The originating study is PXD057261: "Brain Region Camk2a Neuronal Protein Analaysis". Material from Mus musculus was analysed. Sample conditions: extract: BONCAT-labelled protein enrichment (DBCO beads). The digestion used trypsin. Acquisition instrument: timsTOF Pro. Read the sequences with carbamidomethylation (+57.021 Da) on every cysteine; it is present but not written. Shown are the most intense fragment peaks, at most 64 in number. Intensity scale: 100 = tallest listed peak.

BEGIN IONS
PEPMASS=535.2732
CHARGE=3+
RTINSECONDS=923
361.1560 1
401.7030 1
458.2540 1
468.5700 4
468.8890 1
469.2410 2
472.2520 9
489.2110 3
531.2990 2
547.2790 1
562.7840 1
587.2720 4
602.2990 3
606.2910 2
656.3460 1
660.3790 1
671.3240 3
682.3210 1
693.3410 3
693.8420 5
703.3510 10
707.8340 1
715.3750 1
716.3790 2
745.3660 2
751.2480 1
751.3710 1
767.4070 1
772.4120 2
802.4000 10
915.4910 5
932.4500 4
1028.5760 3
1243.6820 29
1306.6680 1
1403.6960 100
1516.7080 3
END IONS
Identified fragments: y4 472.25; y5 587.27; y6 715.38; y7++ 401.70; y8 915.49; y8++ 458.25; y9 1028.58; y11 1243.68; y12 1403.70; y12+++ 468.57; b3 361.16; b7 802.40; y12-H2O++ 693.34; y12-NH3++ 693.84; b6-H2O 671.32; internal-LCSQ 489.21
Rank 1: SLCSQLLSKDPAER
Estimated probability: 0.99
PTMs: only the fixed ones
Elemental formula: C66H114N20O24S
Calculated monoisotopic mass: 1602.8036 Da
Precursor error: -3.6 ppm
Cleavages seen: 8 of 13
Measured neutral mass: 1602.798 Da